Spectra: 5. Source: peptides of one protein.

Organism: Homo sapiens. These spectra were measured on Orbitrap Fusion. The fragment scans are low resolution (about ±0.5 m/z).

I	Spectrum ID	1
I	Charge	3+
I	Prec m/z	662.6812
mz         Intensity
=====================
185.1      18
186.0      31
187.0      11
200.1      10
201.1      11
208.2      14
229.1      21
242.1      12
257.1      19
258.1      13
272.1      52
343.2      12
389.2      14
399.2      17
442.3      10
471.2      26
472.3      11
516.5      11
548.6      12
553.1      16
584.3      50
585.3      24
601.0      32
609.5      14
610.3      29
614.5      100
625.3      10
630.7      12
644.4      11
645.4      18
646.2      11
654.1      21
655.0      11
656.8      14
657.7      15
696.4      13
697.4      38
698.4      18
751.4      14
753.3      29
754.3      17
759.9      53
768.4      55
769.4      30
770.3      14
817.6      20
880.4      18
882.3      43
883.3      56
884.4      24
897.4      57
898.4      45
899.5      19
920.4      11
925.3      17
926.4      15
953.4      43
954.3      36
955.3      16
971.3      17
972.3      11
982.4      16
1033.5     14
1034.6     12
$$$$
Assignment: ER(+10)QEAEEAK(+8)EALLQASR(+10) (confidence 0.99)
What each peak is:
897.4: y8
768.4: y7
272.1: y2
584.3: y5
882.3: b7
953.4: b8
697.4: y6
769.4: y7 M+1
753.3: b6
471.2: y4
585.3: y5 M+1
698.4: y6 M+1
880.4: y8-NH3
645.4: b11²⁺
185.1: y1
754.3: b6 M+1
553.1: b4 or y10²⁺
1033.5: y9
751.4: y7-NH3
656.8: parent-H2O³⁺
343.2: y3
1034.6: y9 M+1
472.3: y4 M+1

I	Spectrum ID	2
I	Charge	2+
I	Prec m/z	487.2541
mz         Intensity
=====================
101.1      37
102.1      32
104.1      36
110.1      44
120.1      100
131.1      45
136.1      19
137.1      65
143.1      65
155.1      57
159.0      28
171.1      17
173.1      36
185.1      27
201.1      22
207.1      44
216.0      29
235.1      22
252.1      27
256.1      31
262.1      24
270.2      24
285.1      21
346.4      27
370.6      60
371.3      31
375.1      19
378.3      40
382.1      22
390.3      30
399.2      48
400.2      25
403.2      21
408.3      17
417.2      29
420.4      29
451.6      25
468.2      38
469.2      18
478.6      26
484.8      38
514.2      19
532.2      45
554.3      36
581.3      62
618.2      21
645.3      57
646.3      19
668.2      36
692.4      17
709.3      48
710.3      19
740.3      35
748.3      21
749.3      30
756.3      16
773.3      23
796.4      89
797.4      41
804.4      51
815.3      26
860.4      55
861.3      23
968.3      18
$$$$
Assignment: ISQLEM(ox)AR(+10) (confidence 0.99)
What each peak is:
645.3: y5
860.4: y7
532.2: y4
173.1: a2
256.1: y2
185.1: y1
773.3: y6
861.3: y7 M+1
201.1: b2
403.2: y3
514.2: y4-H2O
646.3: y5 M+1
756.3: y6-NH3

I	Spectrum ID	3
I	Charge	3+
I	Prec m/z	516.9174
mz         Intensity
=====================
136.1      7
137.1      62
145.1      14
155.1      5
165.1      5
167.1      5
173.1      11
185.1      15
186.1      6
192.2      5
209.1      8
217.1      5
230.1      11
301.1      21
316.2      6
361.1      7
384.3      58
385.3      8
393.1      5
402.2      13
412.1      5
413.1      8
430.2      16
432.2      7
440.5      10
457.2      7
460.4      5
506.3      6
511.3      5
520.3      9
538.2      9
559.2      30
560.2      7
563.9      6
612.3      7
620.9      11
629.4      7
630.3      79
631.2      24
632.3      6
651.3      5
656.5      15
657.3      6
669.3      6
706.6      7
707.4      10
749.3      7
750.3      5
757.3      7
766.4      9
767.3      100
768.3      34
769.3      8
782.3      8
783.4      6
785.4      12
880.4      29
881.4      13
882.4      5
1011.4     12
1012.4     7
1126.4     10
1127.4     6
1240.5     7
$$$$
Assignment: K(+8)TANDMIHAENMR(+10) (confidence 0.99)
What each peak is:
767.3: y6
630.3: y5
384.3: y6²⁺
768.3: y6 M+1
559.2: y4
880.4: y7
631.2: y5 M+1
430.2: y3
185.1: y1
656.5: y11²⁺
881.4: y7 M+1
1011.4: y8
620.9: y10²⁺
1126.4: y9
440.5: y7²⁺
538.2: b5
520.3: b5-H2O
782.3: b7
413.1: y3-NH3
749.3: y6-H2O
1012.4: y8 M+1
1240.5: y10
669.3: b6
506.3: y8²⁺
563.9: y9²⁺
1127.4: y9 M+1
316.2: y2
460.4: b8²⁺
155.1: b3²⁺
167.1: y1-H2O
651.3: b6-H2O

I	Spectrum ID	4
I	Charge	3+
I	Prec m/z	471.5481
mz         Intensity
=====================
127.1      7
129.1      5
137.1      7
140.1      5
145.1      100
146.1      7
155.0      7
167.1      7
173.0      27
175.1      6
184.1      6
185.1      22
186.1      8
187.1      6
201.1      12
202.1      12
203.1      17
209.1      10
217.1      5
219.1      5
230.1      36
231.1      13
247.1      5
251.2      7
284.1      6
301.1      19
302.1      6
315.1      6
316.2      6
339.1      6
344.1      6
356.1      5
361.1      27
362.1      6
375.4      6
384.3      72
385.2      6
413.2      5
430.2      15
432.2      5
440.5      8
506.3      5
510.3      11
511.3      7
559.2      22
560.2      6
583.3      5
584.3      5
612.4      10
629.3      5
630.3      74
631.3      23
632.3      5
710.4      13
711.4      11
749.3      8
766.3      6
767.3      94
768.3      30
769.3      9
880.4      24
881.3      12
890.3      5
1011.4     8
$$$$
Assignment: TANDMIHAENMR(+10) (confidence 0.99)
What each peak is:
145.1: a2
767.3: y6
630.3: y5
384.3: y6²⁺
768.3: y6 M+1
173.0: b2
880.4: y7
631.3: y5 M+1
185.1: y1
559.2: y4
430.2: y3
881.3: y7 M+1
749.3: y6-H2O
1011.4: y8
167.1: y1-H2O
155.0: b2-H2O
316.2: y2
766.3: b7-NH3
560.2: y4 M+1
413.2: y3-NH3
629.3: b6-NH3
506.3: y8²⁺

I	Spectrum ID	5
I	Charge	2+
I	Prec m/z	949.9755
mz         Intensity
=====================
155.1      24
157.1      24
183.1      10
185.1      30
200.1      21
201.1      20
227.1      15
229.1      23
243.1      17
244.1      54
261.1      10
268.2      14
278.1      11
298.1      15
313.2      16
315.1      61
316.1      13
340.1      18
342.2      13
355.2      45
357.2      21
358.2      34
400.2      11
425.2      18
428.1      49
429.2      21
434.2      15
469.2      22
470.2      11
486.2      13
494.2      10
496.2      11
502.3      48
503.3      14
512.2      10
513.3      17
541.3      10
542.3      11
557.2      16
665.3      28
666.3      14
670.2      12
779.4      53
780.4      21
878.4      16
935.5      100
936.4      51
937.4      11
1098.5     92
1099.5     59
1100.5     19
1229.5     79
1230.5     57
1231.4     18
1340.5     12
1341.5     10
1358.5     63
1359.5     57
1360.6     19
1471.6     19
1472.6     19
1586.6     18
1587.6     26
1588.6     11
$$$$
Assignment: IAQDLEMYGVNYFSIK(+8) (confidence 0.99)
What each peak is:
935.5: y8
1098.5: y9
1229.5: y10
1358.5: y11
1099.5: y9 M+1
1359.5: y11 M+1
1230.5: y10 M+1
779.4: y6
936.4: y8 M+1
428.1: b4
502.3: y4
355.2: y3
185.1: b2
665.3: y5
157.1: a2
155.1: y1
780.4: y6 M+1
1471.6: y12
1472.6: y12 M+1
1586.6: y13
513.3: a5
878.4: y7
313.2: b3
503.3: y4 M+1
666.3: y5 M+1
268.2: y2
670.2: b6
400.2: a4
541.3: b5

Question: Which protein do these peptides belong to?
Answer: Moesin (MSN, P26038).

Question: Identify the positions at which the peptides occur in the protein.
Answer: IAQDLEMYGVNYFSIK (194-209), ERQEAEEAKEALLQASR (392-408), ISQLEMAR (428-435), KTANDMIHAENMR (538-550), TANDMIHAENMR (539-550).

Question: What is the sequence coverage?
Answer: 9% of the protein: 54 of 577 residues.